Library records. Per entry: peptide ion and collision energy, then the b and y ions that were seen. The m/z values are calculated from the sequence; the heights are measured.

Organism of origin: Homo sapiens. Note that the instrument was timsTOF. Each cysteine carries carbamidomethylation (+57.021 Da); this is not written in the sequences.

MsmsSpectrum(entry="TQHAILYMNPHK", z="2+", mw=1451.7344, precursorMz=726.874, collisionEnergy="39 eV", peak_list={1223.64: (20, "y10+"), 1086.58: (30, "y9+"), 1072.52: (22, "b9+"), 1015.54: (11, "y8+"), 958.48: (4, "b8+"), 902.46: (33, "y7+"), 827.44: (22, "b7+"), 789.37: (32, "y6+"), 664.38: (17, "b6+"), 626.31: (100, "y5+"), 551.29: (13, "b5+"), 495.27: (9, "y4+"), 438.21: (38, "b4+"), 381.22: (42, "y3+"), 367.17: (27, "b3+")})

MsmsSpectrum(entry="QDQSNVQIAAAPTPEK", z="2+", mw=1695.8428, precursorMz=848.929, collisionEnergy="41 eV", peak_list={1055.51: (100, "b10+"), 1025.56: (73, "y10+"), 897.50: (43, "y9+"), 784.42: (65, "y8+"), 713.38: (35, "y7+"), 672.29: (69, "b6+"), 642.35: (68, "y6+"), 573.23: (25, "b5+"), 571.31: (90, "y5+"), 459.18: (42, "b4+"), 373.21: (66, "y3+")})

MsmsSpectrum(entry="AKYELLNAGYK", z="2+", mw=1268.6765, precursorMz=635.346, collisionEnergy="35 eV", peak_list={1070.55: (100, "y9+"), 907.49: (89, "y8+"), 778.45: (90, "y7+"), 718.41: (36, "b6+"), 665.36: (95, "y6+"), 605.33: (43, "b5+"), 552.28: (42, "y5+"), 492.25: (77, "b4+"), 438.23: (43, "y4+"), 367.20: (43, "y3+"), 363.20: (50, "b3+"), 310.18: (43, "y2+")})

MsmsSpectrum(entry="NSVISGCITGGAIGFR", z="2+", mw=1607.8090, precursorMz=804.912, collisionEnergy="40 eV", peak_list={1308.67: (38, "y13+"), 1195.59: (47, "y12+"), 1108.56: (22, "y11+"), 1051.54: (30, "y10+"), 891.50: (67, "y9+"), 831.40: (42, "b8+"), 778.42: (75, "y8+"), 718.32: (42, "b7+"), 677.37: (64, "y7+"), 620.35: (67, "y6+"), 563.33: (54, "y5+"), 501.27: (70, "b5+"), 492.29: (100, "y4+"), 414.23: (58, "b4+"), 379.21: (64, "y3+"), 301.15: (39, "b3+")})

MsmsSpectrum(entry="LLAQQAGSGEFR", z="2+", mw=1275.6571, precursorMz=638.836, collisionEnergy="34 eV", peak_list={1163.58: (18, "y11+"), 1050.50: (48, "y10+"), 979.46: (19, "y9+"), 851.40: (75, "y8+"), 723.34: (100, "y7+"), 652.30: (90, "y6+"), 625.37: (44, "b6+"), 595.28: (45, "y5+"), 508.25: (52, "y4+"), 426.27: (55, "b4+"), 322.19: (18, "y2+"), 227.18: (38, "b2+")})

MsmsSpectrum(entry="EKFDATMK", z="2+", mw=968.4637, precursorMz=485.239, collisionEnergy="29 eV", peak_list={840.43: (51, "y7+"), 823.37: (29, "b7+"), 712.33: (70, "y6+"), 692.33: (31, "b6+"), 591.28: (31, "b5+"), 565.27: (24, "y5+"), 450.24: (100, "y4+"), 405.21: (27, "b3+"), 278.15: (32, "y2+")})

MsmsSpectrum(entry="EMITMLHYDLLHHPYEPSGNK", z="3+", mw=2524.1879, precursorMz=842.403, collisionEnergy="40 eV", peak_list={1497.72: (34, "b12+"), 1133.06: (59, "y19++"), 1076.52: (33, "y18++"), 1025.99: (93, "y17++"), 960.47: (35, "y16++"), 891.42: (57, "y8+"), 856.41: (52, "b7+"), 835.40: (98, "y14++"), 817.89: (100, "b13++"), 719.35: (44, "b6+"), 696.36: (49, "y12++"), 631.30: (36, "y6+"), 514.74: (68, "y9++"), 510.24: (50, "b8++"), 475.22: (73, "b4+"), 374.17: (50, "b3+"), 318.18: (69, "y3+")})

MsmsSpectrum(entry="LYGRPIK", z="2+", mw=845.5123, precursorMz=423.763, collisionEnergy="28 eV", peak_list={733.44: (100, "y6+"), 700.41: (8, "b6+"), 587.33: (14, "b5+"), 570.37: (68, "y5+"), 490.28: (13, "b4+"), 357.25: (28, "y3+"), 260.20: (20, "y2+")})

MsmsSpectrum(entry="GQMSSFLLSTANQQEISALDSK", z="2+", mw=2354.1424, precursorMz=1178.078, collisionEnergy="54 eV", peak_list={1491.73: (81, "y14+"), 1303.65: (67, "y12+"), 1232.61: (82, "y11+"), 990.51: (100, "y9+"), 951.46: (82, "b9+"), 864.43: (11, "b8+"), 751.34: (32, "b7+"), 638.26: (74, "b6+"), 620.32: (70, "y6+"), 491.19: (67, "b5+"), 462.26: (63, "y4+"), 349.17: (99, "y3+")})

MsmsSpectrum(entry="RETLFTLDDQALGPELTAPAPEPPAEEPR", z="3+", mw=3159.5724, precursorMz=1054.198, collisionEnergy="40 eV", peak_list={1474.75: (42, "y14+"), 1445.21: (55, "b27++"), 1403.72: (15, "b12+"), 1361.67: (24, "y13+"), 1280.65: (26, "b24++"), 1260.62: (26, "y12+"), 1189.58: (62, "y11+"), 1183.60: (61, "b22++"), 1070.55: (59, "b20++"), 1035.03: (68, "b19++"), 1021.49: (38, "y9+"), 986.50: (48, "b18++"), 950.99: (52, "b17++"), 935.98: (50, "y18++"), 900.46: (45, "b16++"), 879.44: (42, "y17++"), 843.92: (75, "b15++"), 795.40: (64, "y7+"), 748.40: (34, "b6+"), 730.87: (64, "b13++"), 645.82: (69, "b11++"), 630.81: (100, "y12++"), 595.30: (44, "y11++"), 511.25: (75, "y9++"), 500.28: (47, "b4+")})